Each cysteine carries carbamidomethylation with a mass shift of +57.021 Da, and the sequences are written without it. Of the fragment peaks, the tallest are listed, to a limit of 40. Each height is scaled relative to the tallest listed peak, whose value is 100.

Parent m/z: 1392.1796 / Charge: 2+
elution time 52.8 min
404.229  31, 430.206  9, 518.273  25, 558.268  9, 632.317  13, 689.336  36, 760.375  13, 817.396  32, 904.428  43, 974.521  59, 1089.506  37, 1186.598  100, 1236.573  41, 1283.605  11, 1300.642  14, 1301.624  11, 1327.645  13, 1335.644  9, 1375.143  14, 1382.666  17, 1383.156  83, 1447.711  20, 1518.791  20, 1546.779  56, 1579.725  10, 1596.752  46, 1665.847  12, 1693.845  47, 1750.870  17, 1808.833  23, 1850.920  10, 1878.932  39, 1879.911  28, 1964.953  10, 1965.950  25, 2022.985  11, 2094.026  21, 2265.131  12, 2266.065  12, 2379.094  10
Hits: {"AGPFGQIFRPDNFVFGQSGAGNNWAK with an M+1 precursor": "almost certain, 99%"}
Modified residues: none; Molecular formula: C128H180N36O35; Backbone bonds with an ion: 18 of 25; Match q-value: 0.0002; Protein: Tubulin beta chain (QR46_4886, A0A132NM57); Protein positions: 78-103; Species: Giardia duodenalis; Measured neutral mass: 2782.345 Da (M+1 peak); Order not shown by the fragments: A1-G2, P3-G5, I7-F8, P10-D11, W24-K26
Ion assignments: b11 (1186.598), prec-NH3++ (1383.156), b9 (974.521), b14 (1546.779), b15 (1693.845), y15 (1596.752), y9 (904.428), y12 (1236.573), b17 (1878.932), y11 (1089.506), y6 (689.336), y8 (817.396), y3 (404.229), y4 (518.273), b18 (1965.950), y17 (1808.833), b20 (2094.026), b13 (1447.711), a14 (1518.791), prec-H2O++ (1382.666), b16 (1750.870), b12 (1300.642), y24++ (1327.645), y5 (632.317), y7 (760.375), a15 (1665.847), b12-NH3 (1283.605), b19 (2022.985), y15-NH3 (1579.725), y18 (1964.953), b5 (430.206), y13 (1335.644), b6 (558.268)

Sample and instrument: Organism of origin: Giardia duodenalis assemblage B. Recorded for this sample: strain: WBC6; material: trophozoites; genotype: wild type (untransfected); medium: modified TYI-S-33. Proteins were cut into peptides with trypsin. Run on Q Exactive HF, fragmented with HCD.